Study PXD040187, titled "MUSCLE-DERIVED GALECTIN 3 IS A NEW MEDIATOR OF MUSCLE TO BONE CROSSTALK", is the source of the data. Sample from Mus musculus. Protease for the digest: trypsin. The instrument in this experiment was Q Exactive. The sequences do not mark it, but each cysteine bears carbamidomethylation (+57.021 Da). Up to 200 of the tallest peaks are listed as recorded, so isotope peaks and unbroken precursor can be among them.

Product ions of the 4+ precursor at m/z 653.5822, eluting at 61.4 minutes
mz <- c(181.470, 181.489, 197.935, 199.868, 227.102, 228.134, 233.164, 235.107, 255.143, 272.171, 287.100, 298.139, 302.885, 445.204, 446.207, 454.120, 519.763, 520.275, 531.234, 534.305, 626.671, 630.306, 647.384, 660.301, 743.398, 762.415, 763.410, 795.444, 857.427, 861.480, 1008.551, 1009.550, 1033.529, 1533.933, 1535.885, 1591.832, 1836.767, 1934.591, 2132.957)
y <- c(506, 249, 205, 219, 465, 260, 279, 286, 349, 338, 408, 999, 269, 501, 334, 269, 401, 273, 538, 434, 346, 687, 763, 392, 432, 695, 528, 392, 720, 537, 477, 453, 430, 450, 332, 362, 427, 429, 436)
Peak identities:
531.234  y4
630.306  y5 +V
743.398  y6 +I
857.427  y7 +N
287.100  b3 +NGD
Putative peptide: NGDFLPTRLQAQQDAVNIVCHSK
Probability: 60%
Could also be: none of these (prob. 40%)